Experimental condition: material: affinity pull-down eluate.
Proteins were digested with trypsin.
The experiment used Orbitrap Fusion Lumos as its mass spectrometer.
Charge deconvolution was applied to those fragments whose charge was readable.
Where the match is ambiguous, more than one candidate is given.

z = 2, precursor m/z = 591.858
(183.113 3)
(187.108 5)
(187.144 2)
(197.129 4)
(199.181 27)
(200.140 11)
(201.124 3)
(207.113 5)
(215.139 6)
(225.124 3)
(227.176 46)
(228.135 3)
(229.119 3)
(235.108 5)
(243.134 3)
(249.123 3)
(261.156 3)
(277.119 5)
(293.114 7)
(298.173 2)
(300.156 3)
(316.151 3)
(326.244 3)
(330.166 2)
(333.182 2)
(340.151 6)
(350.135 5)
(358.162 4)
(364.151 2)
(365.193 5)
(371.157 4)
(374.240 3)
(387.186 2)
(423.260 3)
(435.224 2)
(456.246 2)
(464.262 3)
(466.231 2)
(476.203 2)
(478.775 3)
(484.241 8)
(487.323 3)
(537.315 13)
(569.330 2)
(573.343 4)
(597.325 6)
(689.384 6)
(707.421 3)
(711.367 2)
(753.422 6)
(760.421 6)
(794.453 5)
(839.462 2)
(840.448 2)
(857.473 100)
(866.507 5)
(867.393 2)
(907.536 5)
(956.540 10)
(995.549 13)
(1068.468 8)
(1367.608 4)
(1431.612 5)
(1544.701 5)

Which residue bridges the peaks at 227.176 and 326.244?
The two peaks differ by 99.068; this matches valine (V), residue mass 99.068.

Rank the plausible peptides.
LLVPASDLINK (prob. 99%)

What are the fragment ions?
857.473 (y8) | 227.176 (b2) | 199.181 (a2) | 200.140 (int. IN-CO) | 956.540 (y9) | 484.241 (int. PASDL) | 689.384 (y6) | 760.421 (y7) | 597.325 (int. PASDLI) | 197.129 (int. VP) | 371.157 (int. PASD) | 228.135 (int. IN) | 478.775 (y9 2+) | 229.119 (int. DL) | 316.151 (int. SDL) | 261.156 (y2) | 374.240 (y3) | 326.244 (b3) | 487.323 (y4) | 201.124 (int. DL-CO) | 456.246 (int. DLIN) | 840.448 (y8-NH3) | 387.186 (int. ASDL) | 839.462 (y8-H2O)

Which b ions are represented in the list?
b2 and b3.

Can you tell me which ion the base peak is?
The ion at m/z 857.473 is y8, corresponding to the last 8 residues (PASDLINK), charge 1+.

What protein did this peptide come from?
Fatty acid synthase subunit beta (FAS1, P07149), residues 431 to 441.